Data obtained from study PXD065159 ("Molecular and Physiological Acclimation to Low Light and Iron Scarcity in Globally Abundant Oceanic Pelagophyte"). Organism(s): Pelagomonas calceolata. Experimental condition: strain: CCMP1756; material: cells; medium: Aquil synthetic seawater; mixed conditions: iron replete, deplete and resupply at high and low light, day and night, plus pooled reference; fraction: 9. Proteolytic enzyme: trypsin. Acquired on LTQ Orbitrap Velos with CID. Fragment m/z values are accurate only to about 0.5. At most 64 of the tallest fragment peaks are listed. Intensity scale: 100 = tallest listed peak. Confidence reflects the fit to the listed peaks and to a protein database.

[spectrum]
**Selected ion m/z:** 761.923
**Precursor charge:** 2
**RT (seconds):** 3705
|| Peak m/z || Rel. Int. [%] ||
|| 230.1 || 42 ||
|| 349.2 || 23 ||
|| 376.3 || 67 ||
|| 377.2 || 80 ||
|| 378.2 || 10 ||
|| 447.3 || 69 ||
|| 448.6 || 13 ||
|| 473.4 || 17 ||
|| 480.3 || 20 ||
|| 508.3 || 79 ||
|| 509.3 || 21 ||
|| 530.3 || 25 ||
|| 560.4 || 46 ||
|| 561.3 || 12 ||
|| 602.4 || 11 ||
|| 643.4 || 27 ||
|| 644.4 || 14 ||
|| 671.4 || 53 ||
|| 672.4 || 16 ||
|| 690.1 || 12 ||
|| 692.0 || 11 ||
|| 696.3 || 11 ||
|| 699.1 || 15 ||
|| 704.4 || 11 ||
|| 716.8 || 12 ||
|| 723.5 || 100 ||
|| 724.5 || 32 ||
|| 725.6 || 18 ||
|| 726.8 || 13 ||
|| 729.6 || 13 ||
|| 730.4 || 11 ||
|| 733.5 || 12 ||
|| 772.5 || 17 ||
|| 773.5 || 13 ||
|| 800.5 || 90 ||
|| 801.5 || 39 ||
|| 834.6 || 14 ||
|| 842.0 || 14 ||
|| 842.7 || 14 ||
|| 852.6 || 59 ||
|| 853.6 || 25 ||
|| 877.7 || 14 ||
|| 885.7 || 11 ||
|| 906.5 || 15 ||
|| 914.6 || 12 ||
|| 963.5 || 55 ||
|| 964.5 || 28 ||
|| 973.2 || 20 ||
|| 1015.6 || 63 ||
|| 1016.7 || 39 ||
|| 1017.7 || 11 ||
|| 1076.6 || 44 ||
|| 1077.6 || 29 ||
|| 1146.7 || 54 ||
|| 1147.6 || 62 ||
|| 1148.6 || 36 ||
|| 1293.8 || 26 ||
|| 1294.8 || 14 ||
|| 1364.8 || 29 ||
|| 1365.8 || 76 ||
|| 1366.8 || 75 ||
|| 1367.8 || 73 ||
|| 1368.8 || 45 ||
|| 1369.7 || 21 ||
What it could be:
* [TMT6plex]-FMYEYLAK[TMT6plex] 0.99
Molecular formula: C68[13C]8H113N11[15N]2O17S | Share of listed intensity explained: 62% | Backbone bonds with an ion: 7 of 7 | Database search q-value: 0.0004 | From protein: RIIa domain-containing protein (PCAL00307_LOCUS16430, A0A7S4A2A8) | Location: 123-130
Explained peaks:
349.2  a1
376.3  y1
377.2  b1
378.2  b1 isotope
447.3  y2
480.3  a2
508.3  b2
509.3  b2 isotope
560.4  y3
561.3  y3 isotope
643.4  a3
671.4  b3
672.4  b3 isotope
723.5  y4
724.5  y4 isotope
800.5  b4
801.5  b4 isotope
852.6  y5
853.6  y5 isotope
963.5  b5
964.5  b5 isotope
1015.6  y6
1016.7  y6 isotope
1076.6  b6
1077.6  b6 isotope
1146.7  y7
1147.6  b7
1148.6  b7 isotope